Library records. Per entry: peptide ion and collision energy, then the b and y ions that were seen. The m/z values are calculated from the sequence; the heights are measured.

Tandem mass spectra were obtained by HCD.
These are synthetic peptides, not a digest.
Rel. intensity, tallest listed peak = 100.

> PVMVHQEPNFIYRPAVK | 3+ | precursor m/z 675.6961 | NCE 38
(147.11 33.01) [y1+] (197.13 100.00) [b2+] (246.18 5.00) [y2+] (328.17 46.00) [b3+] (346.68 16.00) [b6++]
(411.20 14.00) [b7++] (414.27 24.00) [y4+] (427.24 20.00) [b4+] (516.75 5.00) [b9++] (564.30 22.00) [b5+]
(570.37 10.00) [y5+] (692.35 13.00) [b6+] (733.44 62.99) [y6+] (799.93 6.00) [y13++] (821.40 23.00) [b7+]
(846.52 43.99) [y7+] (993.59 26.00) [y8+] (1032.49 10.00) [b9+] (1107.63 20.00) [y9+] (1204.68 70.02) [y10+]
(1333.73 23.00) [y11+]

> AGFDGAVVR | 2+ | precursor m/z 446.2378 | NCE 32
(129.07 10.00) [b2+] (175.12 21.00) [y1+] (274.19 9.00) [y2+] (276.13 4.00) [b3+] (373.26 16.00) [y3+]
(391.16 5.00) [b4+] (444.29 11.00) [y4+] (501.31 98.00) [y5+] (616.34 100.00) [y6+] (763.41 14.00) [y7+]
(820.43 20.00) [y8+]

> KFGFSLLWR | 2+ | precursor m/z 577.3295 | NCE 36
(175.12 16.00) [y1+] (276.17 5.00) [b2+] (333.19 2.00) [b3+] (361.20 5.00) [y2+] (474.28 6.00) [y3+]
(587.37 7.00) [y4+] (674.40 20.00) [y5+] (680.38 1.00) [b6+] (793.46 1.00) [b7+] (821.47 12.00) [y6+]
(878.49 100.00) [y7+] (1025.56 87.01) [y8+]